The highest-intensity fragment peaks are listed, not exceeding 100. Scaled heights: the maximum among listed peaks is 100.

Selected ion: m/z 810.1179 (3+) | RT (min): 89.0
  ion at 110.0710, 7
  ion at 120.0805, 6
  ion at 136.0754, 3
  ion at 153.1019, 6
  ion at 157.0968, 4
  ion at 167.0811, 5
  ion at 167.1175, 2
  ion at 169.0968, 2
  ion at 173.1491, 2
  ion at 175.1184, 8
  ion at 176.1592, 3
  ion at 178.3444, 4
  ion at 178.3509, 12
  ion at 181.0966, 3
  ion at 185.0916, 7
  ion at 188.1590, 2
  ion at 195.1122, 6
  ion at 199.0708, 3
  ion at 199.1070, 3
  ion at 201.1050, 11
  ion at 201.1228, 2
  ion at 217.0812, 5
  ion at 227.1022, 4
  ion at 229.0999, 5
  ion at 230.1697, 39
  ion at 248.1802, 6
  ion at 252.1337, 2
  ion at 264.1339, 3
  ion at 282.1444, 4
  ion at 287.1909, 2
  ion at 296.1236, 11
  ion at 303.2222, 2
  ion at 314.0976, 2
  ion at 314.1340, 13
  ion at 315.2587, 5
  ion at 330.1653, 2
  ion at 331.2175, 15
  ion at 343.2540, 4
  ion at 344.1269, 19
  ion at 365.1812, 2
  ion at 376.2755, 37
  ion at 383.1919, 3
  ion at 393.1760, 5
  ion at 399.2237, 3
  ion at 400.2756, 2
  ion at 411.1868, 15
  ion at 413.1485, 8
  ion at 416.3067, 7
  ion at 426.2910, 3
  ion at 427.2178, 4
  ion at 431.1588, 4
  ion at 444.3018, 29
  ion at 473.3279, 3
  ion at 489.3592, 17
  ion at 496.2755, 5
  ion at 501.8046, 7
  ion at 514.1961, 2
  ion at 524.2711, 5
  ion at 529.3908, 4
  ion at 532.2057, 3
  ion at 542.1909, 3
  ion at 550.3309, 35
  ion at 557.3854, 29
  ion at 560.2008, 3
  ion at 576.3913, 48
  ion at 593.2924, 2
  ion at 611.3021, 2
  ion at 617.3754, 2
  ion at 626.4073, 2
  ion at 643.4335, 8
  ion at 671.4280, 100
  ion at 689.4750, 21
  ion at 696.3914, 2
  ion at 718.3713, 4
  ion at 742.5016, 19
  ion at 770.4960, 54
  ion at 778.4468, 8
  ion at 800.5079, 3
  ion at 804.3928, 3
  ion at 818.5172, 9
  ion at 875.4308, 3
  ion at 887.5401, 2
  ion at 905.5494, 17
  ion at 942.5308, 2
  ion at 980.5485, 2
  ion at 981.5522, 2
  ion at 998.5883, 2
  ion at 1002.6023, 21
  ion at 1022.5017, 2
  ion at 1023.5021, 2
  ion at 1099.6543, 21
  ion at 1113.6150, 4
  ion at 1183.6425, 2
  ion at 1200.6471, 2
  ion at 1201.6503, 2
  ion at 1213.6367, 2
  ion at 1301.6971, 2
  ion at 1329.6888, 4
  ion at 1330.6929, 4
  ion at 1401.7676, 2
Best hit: (tmt)-TLINVPMDSEPPSEISLK(tmt)
Assignment confidence: 99%
Runners-up: none
Formula: C102[13C]8H184N22[15N]2O34S
Calculated mass: 2427.3337 Da
Intensity explained: 82%
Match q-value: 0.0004
Termini: one end was not made by the enzyme
Order not fixed by the main ion series: P6-M7
Labelled peaks:
- 157.0968: int(PS-CO)
- 167.0811: int(PS-H2O)
- 167.1175: int(PP-CO)
- 185.0916: int(PS)
- 195.1122: int(PP)
- 199.0708: int(SE-H2O)
- 199.1070: int(EP-CO)
- 201.1050: int(PM-CO)
- 201.1228: int(IS)
- 217.0812: int(SE)
- 227.1022: int(EP)
- 229.0999: int(PM)
- 230.1697: whole tag
- 264.1339: int(PPS-H2O)
- 282.1444: int(PPS)
- 296.1236: int(SEP-H2O)
- 303.2222: a1
- 314.1340: int(SEP)
- 330.1653: int(SEI)
- 331.2175: b1
- 344.1269: int(PMD)
- 376.2755: y1
- 411.1868: int(SEPP)
- 416.3067: a2
- 426.2910: b2-H2O
- 427.2178: int(PSEI)
- 431.1588: int(PMDS)
- 444.3018: b2
- 489.3592: y2
- 501.8046: y7(2+)
- 524.2711: int(PPSEI)
- 529.3908: a3
- 550.3309: y8(2+)
- 557.3854: b3
- 560.2008: int(PMDSE)
- 576.3913: y3
- 611.3021: int(PPSEIS)
- 643.4335: a4
- 671.4280: b4
- 689.4750: y4
- 742.5016: a5
- 770.4960: b5
- 800.5079: y5-H2O
- 818.5172: y5
- 887.5401: y6-H2O
- 905.5494: y6
- 998.5883: b7
- 1002.6023: y7
- 1099.6543: y8
- 1113.6150: b8
- 1200.6471: b9
- 1201.6503: b9 iso1
- 1301.6971: a10
- 1329.6888: b10
- 1330.6929: b10 iso1

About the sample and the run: Species in the dataset: Homo sapiens and Mus musculus. Proteolytic enzyme: trypsin. The mass spectrometer used was LTQ Orbitrap, with HCD as the fragmentation method.